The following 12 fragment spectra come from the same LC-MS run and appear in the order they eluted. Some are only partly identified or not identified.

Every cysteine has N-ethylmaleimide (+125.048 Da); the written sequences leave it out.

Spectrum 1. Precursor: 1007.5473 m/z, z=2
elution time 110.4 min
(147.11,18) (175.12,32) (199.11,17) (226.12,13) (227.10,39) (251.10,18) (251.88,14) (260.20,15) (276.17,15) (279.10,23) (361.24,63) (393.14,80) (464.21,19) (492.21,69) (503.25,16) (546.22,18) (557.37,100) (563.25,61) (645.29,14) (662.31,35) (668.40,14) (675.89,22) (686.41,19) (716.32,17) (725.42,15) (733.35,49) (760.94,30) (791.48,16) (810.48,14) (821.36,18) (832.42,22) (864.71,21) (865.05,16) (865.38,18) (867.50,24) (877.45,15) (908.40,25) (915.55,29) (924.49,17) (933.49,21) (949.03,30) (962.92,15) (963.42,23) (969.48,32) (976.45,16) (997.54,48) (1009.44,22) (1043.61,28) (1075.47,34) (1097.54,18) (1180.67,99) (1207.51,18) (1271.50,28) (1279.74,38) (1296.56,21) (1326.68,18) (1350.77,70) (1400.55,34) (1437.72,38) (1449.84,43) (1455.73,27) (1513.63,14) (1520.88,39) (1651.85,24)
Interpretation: DYNVAVAVHQTKEPVTLK as its M+2 isotope (confident)
Modifications: none
Calculated monoisotopic mass: 2011.0738 Da
Matched intensity: 76%
Bonds covered: 15 of 17
Residues the ladder does not order: T11-K12, P14-V15
Peaks accounted for: 147.11: y1 | 199.11: internal-EP-CO | 227.10: internal-EP | 251.10: a2 | 260.20: y2 | 279.10: b2 | 361.24: y3 | 393.14: b3 | 464.21: a4 | 492.21: b4 | 546.22: b5-NH3 | 557.37: y5 | 563.25: b5 | 645.29: b6-NH3 | 662.31: b6 | 668.40: y6-H2O | 675.89: y12(2+) | 686.41: y6 | 716.32: b7-NH3 | 725.42: y13(2+) | 733.35: b7 | 760.94: y14(2+) | 810.48: y15(2+) | 832.42: b8 | 867.50: y16(2+) | 915.55: y8 | 924.49: b17-H2O(2+) | 933.49: b17(2+) | 949.03: y17(2+) | 969.48: b9 | 997.54: parent-H2O(2+) | 1043.61: y9 | 1097.54: b10 | 1180.67: y10 | 1279.74: y11 | 1326.68: b12 | 1350.77: y12 | 1437.72: b13-H2O | 1449.84: y13 | 1455.73: b13 | 1520.88: y14 | 1651.85: b15

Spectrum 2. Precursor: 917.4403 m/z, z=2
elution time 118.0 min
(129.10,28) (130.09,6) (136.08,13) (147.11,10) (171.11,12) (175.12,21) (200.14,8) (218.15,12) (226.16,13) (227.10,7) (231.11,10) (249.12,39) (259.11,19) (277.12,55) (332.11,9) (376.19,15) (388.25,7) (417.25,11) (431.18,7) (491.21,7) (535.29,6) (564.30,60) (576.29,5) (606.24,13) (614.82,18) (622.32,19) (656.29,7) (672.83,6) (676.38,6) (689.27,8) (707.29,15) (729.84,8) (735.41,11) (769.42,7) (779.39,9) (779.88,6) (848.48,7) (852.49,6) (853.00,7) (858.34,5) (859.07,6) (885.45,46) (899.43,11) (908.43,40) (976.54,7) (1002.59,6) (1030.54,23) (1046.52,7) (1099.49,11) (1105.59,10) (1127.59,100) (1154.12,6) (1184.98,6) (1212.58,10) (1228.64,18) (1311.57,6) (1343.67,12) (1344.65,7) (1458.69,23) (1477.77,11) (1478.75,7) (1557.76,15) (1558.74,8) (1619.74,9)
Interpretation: (+42.01)-AYVDDTPPEQMKLER (likely)
Peaks accounted for: 136.08: imm(Y) | 175.12: y1 | 227.10: internal-PE | 249.12: a2 | 259.11: b2-H2O | 277.12: b2 | 332.11: internal-DDT | 376.19: b3 | 417.25: y3 | 431.18: internal-VDDT | 491.21: b4 | 564.30: y9(2+) | 606.24: b5 | 614.82: y10(2+) | 676.38: y5 | 689.27: b6-H2O | 707.29: b6 | 779.39: y13(2+) | 908.43: parent-H2O(2+) | 1030.54: y8 | 1127.59: y9 | 1228.64: y10 | 1343.67: y11 | 1458.69: y12 | 1557.76: y13

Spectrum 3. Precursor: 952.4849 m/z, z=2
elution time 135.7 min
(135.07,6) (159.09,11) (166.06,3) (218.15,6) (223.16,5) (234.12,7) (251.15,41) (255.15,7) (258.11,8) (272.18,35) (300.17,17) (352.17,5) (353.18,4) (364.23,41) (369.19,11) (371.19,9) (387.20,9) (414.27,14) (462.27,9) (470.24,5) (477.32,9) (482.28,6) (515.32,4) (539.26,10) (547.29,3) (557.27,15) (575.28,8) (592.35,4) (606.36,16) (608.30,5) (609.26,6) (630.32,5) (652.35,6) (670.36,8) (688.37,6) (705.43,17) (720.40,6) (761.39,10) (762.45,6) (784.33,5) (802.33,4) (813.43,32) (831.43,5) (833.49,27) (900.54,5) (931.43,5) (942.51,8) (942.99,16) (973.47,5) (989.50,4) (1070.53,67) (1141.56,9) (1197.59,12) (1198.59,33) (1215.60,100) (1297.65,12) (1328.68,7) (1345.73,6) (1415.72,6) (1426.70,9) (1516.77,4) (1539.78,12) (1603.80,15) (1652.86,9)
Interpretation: unknown

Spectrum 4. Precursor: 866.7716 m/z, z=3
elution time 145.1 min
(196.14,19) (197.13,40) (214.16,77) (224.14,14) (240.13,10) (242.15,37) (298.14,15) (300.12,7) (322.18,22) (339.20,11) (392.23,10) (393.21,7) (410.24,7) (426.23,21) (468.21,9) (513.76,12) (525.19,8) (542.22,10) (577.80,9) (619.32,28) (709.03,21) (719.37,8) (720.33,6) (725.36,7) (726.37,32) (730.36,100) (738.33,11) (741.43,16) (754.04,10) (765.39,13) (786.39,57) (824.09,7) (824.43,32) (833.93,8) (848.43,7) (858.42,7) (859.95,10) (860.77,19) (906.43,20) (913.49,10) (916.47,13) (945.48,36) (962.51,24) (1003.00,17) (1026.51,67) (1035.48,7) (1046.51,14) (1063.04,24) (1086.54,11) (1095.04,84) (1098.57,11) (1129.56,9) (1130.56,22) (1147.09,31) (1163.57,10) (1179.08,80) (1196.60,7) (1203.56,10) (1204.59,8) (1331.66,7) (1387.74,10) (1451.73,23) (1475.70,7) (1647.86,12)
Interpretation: QLPAPSN(+0.98)GNAPVPAEKPYFPISM(+15.99)R (confident)
Modifications: deamidation on N7 and oxidation on M23
Calculated monoisotopic mass: 2597.2948 Da
Matched intensity: 73%
Bonds covered: 13 of 23
Residues the ladder does not order: G8-N9, P11-V12, P13-E15, P17-F19, P20-R24
Peaks accounted for: 197.13: internal-PV | 214.16: a2 | 224.14: b2-H2O | 242.15: b2 | 298.14: internal-PAE | 300.12: internal-PSN(+0.98) | 322.18: b3-NH3 | 339.20: b3 | 392.23: b4-H2O | 393.21: b4-NH3 | 410.24: b4 | 426.23: internal-PAEK | 468.21: internal-PAPSN(+0.98) | 513.76: y8(2+) | 542.22: internal-PSN(+0.98)GNA | 577.80: y9(2+) | 619.32: y5 | 726.37: y12(2+) | 754.04: y21(3+) | 786.39: y22(3+) | 824.09: y23(3+) | 824.43: y14(2+) | 859.95: y15(2+) | 860.77: parent-H2O(3+) | 913.49: y17-CH4SO(2+) | 945.48: y17(2+) | 962.51: y8-CH4SO | 1003.00: y18(2+) | 1026.51: y8 | 1046.51: y19(2+) | 1063.04: y20-CH4SO(2+) | 1095.04: y20(2+) | 1129.56: b12-H2O | 1130.56: y21(2+) | 1147.09: y22-CH4SO(2+) | 1179.08: y22(2+) | 1387.74: y12-CH4SO | 1451.73: y12 | 1647.86: y14

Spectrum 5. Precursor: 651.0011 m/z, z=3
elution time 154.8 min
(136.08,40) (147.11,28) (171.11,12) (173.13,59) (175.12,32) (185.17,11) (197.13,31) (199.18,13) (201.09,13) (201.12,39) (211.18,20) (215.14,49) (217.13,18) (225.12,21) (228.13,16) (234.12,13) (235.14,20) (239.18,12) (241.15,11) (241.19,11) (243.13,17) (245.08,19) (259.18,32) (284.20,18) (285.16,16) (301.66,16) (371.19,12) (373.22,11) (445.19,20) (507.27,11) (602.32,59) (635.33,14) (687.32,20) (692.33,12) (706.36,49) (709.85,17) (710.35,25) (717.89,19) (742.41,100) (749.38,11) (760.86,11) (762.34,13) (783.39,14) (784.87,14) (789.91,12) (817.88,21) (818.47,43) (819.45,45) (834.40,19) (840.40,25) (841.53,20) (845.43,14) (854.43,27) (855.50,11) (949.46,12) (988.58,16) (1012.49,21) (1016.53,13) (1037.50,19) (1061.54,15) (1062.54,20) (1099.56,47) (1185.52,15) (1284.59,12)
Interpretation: EIEGSPFKLEAFPTGEAK as its M+1 isotope (probable)
Modifications: none
Calculated monoisotopic mass: 1948.9782 Da
Matched intensity: 24%
Bonds covered: 8 of 17
Residues the ladder does not order: E1-I2, G4-S5, P6-K8, E10-A11, P13-A17
Peaks accounted for: 147.11: y1 | 201.12: y2-NH3 | 215.14: a2 | 225.12: b2-H2O | 243.13: b2 | 301.66: y6(2+) | 373.22: internal-PFK | 602.32: y6 | 717.89: y13(2+) | 749.38: y7 | 789.91: y15(2+) | 845.43: y16-H2O(2+) | 854.43: y16(2+) | 949.46: y9 | 1062.54: y10

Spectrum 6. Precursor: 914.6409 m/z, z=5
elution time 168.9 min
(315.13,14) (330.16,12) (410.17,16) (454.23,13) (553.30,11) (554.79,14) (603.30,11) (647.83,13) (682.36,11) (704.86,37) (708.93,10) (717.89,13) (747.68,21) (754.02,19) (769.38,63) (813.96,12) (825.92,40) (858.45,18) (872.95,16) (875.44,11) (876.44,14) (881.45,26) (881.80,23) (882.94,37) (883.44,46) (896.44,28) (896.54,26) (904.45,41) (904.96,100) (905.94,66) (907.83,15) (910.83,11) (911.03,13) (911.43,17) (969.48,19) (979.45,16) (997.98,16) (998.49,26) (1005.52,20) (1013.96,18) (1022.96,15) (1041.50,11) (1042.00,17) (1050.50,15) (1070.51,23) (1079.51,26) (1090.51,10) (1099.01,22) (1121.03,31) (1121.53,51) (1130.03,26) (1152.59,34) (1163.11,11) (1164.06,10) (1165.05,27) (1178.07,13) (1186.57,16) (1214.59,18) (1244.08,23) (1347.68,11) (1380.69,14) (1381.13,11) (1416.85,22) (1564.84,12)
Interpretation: TAWDNKYEVENLHVEESITLDSGEGTLENSVNQM(+15.99)PRPPPR as its M+1 isotope (probable)
Modifications: oxidation on M34
Calculated monoisotopic mass: 4567.1561 Da
Matched intensity: 52%
Bonds covered: 15 of 39
Residues the ladder does not order: T1-E16, S30-V31, N32-R40
Peaks accounted for: 330.16: internal-ESI | 554.79: y9(2+) | 647.83: y11(2+) | 704.86: y12(2+) | 769.38: y13(2+) | 825.92: y14(2+) | 872.95: y16-CH4SO(2+) | 876.44: y15(2+) | 896.44: y16-NH3(2+) | 904.96: y16(2+) | 910.83: parent-H2O(5+) | 911.03: parent-NH3(5+) | 969.48: y17(2+) | 979.45: b16(2+) | 997.98: y18(2+) | 998.49: y18(2+) M+1 | 1013.96: b17-H2O(2+) | 1022.96: b17(2+) | 1041.50: y19(2+) | 1042.00: y19(2+) M+1 | 1070.51: b18-H2O(2+) | 1079.51: b18(2+) | 1090.51: y20-NH3(2+) | 1099.01: y20(2+) | 1121.03: b19-H2O(2+) | 1121.53: b19-H2O(2+) M+1 | 1130.03: b19(2+) | 1178.07: b20-NH3(2+) | 1186.57: b20(2+) | 1244.08: b21(2+)

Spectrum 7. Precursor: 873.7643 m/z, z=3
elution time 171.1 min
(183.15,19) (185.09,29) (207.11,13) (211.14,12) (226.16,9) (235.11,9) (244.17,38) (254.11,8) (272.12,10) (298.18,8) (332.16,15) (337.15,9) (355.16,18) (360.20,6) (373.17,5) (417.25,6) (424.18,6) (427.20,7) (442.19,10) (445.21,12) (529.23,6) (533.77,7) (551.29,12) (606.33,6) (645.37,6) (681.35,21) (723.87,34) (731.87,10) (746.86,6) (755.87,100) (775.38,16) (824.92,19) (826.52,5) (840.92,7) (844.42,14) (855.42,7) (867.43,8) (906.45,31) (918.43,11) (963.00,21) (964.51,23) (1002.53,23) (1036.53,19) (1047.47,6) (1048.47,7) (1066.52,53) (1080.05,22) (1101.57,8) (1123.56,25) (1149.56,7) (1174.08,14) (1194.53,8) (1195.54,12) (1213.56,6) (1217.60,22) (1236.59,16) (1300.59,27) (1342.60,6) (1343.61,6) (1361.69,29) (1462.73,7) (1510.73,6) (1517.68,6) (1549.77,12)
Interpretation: SPSTSSFLYVSTPYHGSTLSFQPK as its M+1 isotope (confident)
Modifications: none
Calculated monoisotopic mass: 2617.2700 Da
Matched intensity: 53%
Bonds covered: 17 of 23
Residues the ladder does not order: P13-Y14, G16-L19, S20-Q22
Peaks accounted for: 185.09: b2 | 207.11: internal-SF-CO | 226.16: y2-H2O | 235.11: internal-SF | 244.17: y2 | 254.11: b3-H2O | 272.12: b3 | 355.16: b4-H2O | 373.17: b4 | 442.19: b5-H2O | 529.23: b6-H2O | 551.29: y10(2+) | 606.33: y5 | 681.35: y12(2+) | 731.87: y13(2+) | 775.38: y14(2+) | 824.92: y15(2+) | 844.42: y23(3+) | 867.43: parent-H2O(3+) | 906.45: y16(2+) | 963.00: y17(2+) | 964.51: y9 | 1036.53: y18(2+) | 1080.05: y19(2+) | 1101.57: y10 | 1123.56: y20(2+) | 1174.08: y21(2+) | 1217.60: y22(2+) | 1236.59: b23(2+) | 1361.69: y12 | 1462.73: y13 | 1549.77: y14

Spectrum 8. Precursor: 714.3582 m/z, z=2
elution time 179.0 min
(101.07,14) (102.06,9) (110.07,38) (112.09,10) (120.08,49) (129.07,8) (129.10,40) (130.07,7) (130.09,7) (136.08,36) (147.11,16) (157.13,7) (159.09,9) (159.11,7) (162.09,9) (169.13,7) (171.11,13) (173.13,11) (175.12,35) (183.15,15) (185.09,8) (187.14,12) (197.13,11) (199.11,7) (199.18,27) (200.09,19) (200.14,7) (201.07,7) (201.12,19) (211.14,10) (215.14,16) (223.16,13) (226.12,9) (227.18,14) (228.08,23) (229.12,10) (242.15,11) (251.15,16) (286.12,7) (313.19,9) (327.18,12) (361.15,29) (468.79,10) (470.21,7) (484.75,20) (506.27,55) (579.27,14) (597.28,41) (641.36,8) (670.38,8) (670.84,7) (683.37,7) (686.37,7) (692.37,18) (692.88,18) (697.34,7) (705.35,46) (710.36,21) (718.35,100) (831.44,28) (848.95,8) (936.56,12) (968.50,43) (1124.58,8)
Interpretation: (+42.01)-FNGVHIPDSPFR (probable)
Modifications: acetylation on the N-terminus
Calculated monoisotopic mass: 1426.6993 Da
Matched intensity: 54%
Bonds covered: 7 of 11
Residues the ladder does not order: F1-N2, P7-D8, S9-F11
Peaks accounted for: 110.07: imm(H) | 112.09: imm(R-NH3) | 120.08: imm(F) | 162.09: a1 | 175.12: y1 | 183.15: internal-IP-CO | 185.09: internal-SP | 211.14: internal-IP | 223.16: internal-HI-CO | 251.15: internal-HI | 286.12: b2-H2O | 361.15: b3 | 484.75: y8(2+) | 506.27: y4 | 579.27: b5-H2O | 597.28: b5 | 705.35: parent-H2O(2+) | 710.36: b6 | 718.35: y6 | 831.44: y7 | 968.50: y8 | 1124.58: y10

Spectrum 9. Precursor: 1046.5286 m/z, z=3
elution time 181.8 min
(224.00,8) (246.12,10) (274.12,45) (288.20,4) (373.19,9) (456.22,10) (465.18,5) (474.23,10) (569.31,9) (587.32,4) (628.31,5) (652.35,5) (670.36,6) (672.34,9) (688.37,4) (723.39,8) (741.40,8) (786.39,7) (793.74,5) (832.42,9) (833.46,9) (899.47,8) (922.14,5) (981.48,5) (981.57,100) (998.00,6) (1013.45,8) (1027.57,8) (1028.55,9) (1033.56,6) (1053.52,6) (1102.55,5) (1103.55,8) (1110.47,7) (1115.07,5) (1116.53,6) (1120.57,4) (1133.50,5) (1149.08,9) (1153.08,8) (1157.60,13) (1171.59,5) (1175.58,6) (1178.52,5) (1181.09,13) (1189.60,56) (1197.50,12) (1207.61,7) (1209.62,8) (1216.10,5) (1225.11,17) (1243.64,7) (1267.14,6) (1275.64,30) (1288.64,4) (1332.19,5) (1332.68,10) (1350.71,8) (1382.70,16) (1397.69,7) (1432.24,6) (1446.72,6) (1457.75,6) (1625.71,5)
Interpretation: SWVTLTAPM(+15.99)TPEHLVLHSGTEPSQFKLN as its M+1 isotope (probable)
Modifications: oxidation on M9
Calculated monoisotopic mass: 3135.5699 Da
Matched intensity: 52%
Bonds covered: 10 of 27
Residues the ladder does not order: S1-W2, P8-V15, L16-H17, G19-E21, P22-N28
Peaks accounted for: 246.12: a2 | 274.12: b2 | 373.19: b3 | 456.22: b4-H2O | 474.23: b4 | 569.31: b5-H2O | 587.32: b5 | 670.36: b6-H2O | 688.37: b6 | 741.40: b7-H2O | 833.46: y7 | 922.14: y25(3+) | 1102.55: y10-H2O | 1103.55: y10-NH3 | 1120.57: y10 | 1157.60: y21-CH4SO(2+) | 1181.09: y21-NH3(2+) | 1189.60: y21(2+) | 1207.61: y11 | 1216.10: y22-H2O(2+) | 1225.11: y22(2+) | 1243.64: y23-CH4SO(2+) | 1267.14: y23-NH3(2+) | 1275.64: y23(2+) | 1332.19: y24(2+) | 1332.68: y24(2+) M+1 | 1350.71: y25-CH4SO(2+) | 1382.70: y25(2+) | 1432.24: y26(2+) | 1457.75: y13

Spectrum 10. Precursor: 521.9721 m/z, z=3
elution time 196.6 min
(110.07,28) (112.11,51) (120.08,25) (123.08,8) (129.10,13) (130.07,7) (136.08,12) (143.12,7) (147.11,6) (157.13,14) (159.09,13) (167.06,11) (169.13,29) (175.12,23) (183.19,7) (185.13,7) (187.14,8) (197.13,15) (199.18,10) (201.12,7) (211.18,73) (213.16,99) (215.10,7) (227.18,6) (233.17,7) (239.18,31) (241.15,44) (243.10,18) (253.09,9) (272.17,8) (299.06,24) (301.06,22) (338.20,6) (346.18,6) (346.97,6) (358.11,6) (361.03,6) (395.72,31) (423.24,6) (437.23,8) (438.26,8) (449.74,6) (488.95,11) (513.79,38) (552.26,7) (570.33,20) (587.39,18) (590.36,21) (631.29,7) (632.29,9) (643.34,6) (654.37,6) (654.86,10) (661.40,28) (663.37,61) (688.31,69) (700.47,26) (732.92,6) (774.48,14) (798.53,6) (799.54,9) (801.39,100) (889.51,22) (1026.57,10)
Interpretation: (+26.02)-VLWLHDIASSIRK (unlikely)
Peaks accounted for: 110.07: imm(H) | 129.10: y1-H2O | 147.11: y1 | 159.09: imm(W) | 211.18: a2 | 239.18: b2 | 338.20: b5(2+) | 395.72: b6(2+) | 437.23: internal-WLH | 513.79: y9(2+) | 552.26: internal-WLHD | 570.33: y10(2+) | 590.36: y5 | 654.37: y11-H2O(2+) | 654.86: y11-NH3(2+) | 661.40: y6 | 663.37: y11(2+) | 774.48: y7 | 889.51: y8 | 1026.57: y9

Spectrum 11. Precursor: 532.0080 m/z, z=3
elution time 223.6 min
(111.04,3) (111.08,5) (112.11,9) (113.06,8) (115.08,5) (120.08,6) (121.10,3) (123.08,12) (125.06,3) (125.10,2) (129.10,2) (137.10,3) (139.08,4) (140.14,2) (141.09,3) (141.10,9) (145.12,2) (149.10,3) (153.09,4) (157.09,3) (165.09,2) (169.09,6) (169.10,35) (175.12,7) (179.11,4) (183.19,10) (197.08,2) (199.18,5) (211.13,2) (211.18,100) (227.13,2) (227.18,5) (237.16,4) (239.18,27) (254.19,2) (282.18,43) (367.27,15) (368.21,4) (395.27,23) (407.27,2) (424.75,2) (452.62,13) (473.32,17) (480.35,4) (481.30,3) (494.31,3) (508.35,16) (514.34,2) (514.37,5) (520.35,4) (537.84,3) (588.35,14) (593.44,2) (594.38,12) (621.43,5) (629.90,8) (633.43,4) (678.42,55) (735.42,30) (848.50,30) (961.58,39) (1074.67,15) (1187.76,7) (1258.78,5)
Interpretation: (+26.02)-IVPALILLFDGLKR (likely)
Peaks accounted for: 112.11: a1 | 120.08: imm(F) | 141.10: internal-PA-CO | 169.10: internal-PA | 175.12: y1 | 199.18: internal-LI-CO | 211.18: a2 | 227.18: internal-LI | 237.16: y4(2+) | 239.18: b2 | 282.18: internal-PAL | 368.21: y6(2+) | 395.27: internal-PALI | 407.27: b4 | 424.75: y7(2+) | 452.62: y12(3+) | 473.32: y4 | 481.30: y8(2+) | 508.35: internal-PALIL | 520.35: b5 | 537.84: y9(2+) | 588.35: y5 | 594.38: y10(2+) | 621.43: internal-PALILL | 629.90: y11(2+) | 633.43: b6 | 678.42: y12(2+) | 735.42: y6 | 848.50: y7 | 961.58: y8 | 1074.67: y9 | 1187.76: y10 | 1258.78: y11

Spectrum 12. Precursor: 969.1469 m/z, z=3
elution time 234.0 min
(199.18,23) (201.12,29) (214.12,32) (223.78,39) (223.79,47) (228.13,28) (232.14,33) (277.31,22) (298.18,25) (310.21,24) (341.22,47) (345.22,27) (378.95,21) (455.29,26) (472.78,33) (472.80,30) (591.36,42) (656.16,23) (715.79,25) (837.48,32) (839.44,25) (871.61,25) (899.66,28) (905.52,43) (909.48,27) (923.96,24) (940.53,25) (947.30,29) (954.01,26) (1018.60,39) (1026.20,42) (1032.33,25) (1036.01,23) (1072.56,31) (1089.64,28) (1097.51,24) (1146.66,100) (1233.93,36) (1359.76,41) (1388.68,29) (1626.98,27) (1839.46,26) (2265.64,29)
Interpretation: NSGSFTSEEAQEYINVGAINSLFVLGR as its M+3 isotope (probable)
Modifications: none
Calculated monoisotopic mass: 2901.4145 Da
Matched intensity: 28%
Bonds covered: 7 of 26
Residues the ladder does not order: N1-V16, N20-L22, F23-V24, G26-R27
Peaks accounted for: 228.13: internal-VGA | 232.14: y2 | 341.22: internal-VGAI | 345.22: y3 | 591.36: y5 | 905.52: y8 | 1018.60: y9 | 1089.64: y10 | 1146.66: y11

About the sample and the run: The sample originates from Drosophila melanogaster. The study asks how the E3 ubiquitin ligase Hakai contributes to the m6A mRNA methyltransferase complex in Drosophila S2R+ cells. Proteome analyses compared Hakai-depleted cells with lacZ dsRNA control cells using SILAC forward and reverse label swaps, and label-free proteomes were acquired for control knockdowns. Sample conditions: strain: S2R+; material: cells; genotype: control knockdown (lacZ dsRNA). For digestion, trypsin was used. Setup: Q Exactive Plus, HCD.